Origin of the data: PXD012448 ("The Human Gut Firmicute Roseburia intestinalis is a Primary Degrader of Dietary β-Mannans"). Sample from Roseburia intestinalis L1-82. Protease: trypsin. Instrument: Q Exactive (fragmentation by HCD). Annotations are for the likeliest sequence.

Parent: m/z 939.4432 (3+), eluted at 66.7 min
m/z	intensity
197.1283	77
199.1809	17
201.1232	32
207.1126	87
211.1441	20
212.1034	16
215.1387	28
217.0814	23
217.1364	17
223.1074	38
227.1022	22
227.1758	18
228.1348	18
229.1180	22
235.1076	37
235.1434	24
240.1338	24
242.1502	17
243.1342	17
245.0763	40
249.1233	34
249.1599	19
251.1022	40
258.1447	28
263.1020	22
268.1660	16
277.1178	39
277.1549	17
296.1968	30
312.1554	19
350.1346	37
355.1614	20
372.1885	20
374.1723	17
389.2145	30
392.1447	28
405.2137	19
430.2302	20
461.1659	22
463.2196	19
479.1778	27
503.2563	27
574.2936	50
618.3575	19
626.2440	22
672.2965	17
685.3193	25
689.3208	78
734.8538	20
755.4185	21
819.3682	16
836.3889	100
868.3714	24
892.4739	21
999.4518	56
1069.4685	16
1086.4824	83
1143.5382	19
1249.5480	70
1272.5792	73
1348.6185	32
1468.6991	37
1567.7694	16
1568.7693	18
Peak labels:
389.21: y_3
503.26: y_4
574.29: y_5
689.32: y_6
836.39: y_7
999.45: y_8
1086.48: y_9
1249.55: y_10
1348.62: y_11
235.11: b_2
350.13: b_3
479.18: b_4
626.24: b_5
868.37: b_7
1143.54: b_9
1272.58: b_10
685.32: b_11^2+
1468.70: b_12
734.85: b_12^2+
1567.77: b_13
258.14: y_2-NH3
372.19: y_3-NH3
672.30: y_6-NH3
819.37: y_7-NH3
461.17: b_4-H2O
207.11: a_2
197.13: internal PV
215.14: internal LE-CO
217.08: internal DE-CO
223.11: internal YS-CO
227.10: internal EP
243.13: internal LE
245.08: internal DE
249.12: internal EF-CO
251.10: internal YS
263.10: internal FD
277.12: internal EF
296.20: internal PVV
374.17: internal FEP
392.14: internal FDE
405.21: internal EKF
1568.77: b_13 M+1
Matches:
1) SFDEFLEKFEPVVYSYFDANNQK	very high
Mods: none; Bond coverage: 17 of 22; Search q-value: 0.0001; Protein match: Uncharacterized protein (RIL182_02787, C7GEF1); Position in protein: 52-74; Protein's organism: Roseburia intestinalis; Observed mass: 2815.308 Da; Order taken from the database: S1-F2, L6-E7, K8-F9, N21-K23